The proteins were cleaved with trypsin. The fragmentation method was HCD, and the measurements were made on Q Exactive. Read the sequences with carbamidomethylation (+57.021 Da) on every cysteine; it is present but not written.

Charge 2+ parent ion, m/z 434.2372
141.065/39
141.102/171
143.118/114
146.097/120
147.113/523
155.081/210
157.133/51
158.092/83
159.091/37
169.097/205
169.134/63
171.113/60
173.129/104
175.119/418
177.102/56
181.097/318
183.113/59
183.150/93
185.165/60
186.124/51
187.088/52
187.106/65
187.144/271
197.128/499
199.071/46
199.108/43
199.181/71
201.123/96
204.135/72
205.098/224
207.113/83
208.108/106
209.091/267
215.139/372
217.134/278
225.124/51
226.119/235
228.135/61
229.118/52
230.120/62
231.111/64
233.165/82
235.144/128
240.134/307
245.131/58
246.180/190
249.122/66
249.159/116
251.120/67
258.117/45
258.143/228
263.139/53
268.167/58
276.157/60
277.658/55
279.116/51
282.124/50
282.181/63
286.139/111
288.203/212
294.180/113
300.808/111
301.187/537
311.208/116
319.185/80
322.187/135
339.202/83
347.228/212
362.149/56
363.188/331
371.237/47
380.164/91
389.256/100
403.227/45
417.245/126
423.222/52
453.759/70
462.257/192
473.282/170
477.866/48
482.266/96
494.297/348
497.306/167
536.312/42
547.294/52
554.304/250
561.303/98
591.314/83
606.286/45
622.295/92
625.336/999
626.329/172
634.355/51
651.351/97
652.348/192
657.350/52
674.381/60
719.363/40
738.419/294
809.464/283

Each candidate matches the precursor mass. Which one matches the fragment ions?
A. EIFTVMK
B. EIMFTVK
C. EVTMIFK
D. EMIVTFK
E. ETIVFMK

Choose B, EIMFTVK. b and y ions matched: 3 for A, 7 for B, 4 for C, 4 for D and 3 for E.

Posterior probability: 0.99
Interpreted peaks: 147.113 (y1), 215.139 (a2), 225.124 (b2-H2O), 246.180 (y2), 347.228 (y3), 380.164 (MFT internal), 494.297 (y4), 622.295 (b5), 625.336 (y5), 738.419 (y6)